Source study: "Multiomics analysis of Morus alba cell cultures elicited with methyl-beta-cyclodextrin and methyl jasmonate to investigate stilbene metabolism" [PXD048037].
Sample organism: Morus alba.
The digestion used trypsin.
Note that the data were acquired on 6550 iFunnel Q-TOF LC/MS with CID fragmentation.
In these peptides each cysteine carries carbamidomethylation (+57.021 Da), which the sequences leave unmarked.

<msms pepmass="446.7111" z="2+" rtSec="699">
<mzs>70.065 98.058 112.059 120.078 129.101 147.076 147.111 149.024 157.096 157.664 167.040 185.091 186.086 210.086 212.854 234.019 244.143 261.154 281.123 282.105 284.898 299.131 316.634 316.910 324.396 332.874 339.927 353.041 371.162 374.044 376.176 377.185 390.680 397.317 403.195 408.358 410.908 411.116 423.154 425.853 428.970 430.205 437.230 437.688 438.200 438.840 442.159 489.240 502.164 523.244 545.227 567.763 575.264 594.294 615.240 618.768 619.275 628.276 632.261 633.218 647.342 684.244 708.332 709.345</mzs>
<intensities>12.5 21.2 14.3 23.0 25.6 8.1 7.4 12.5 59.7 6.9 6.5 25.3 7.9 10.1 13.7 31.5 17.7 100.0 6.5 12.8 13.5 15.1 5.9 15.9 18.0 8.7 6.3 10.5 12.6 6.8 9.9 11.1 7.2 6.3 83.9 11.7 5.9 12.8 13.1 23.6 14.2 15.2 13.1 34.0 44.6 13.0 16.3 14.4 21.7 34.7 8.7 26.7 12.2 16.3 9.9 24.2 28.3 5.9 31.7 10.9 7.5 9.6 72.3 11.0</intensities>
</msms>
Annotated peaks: y1+ at 147.111, y2+ at 261.154, y3+ at 376.176, y4+ at 523.244, y5+ at 594.294, y6+ at 708.332, y7++ at 403.195, b2+ at 185.091, b3+ at 299.131, b6+ at 632.261, y1-H2O+ at 129.101, b3-H2O+ at 281.123, b3-NH3+ at 282.105, b6-NH3+ at 615.240, a2+ at 157.096, precursor-NH3++ at 438.200, int. NA at 186.086, int. PNAF at 430.205, int. PNAFD at 545.227, imm. P at 70.065, imm. F at 120.078
Match: SPNAFDNK
How sure: high
Other contenders: n/a
Chemical formula: C38H57N11O14 | Mass error: -1.1 ppm | Neutral mass: 891.408 Da | Residues the ladder does not order: none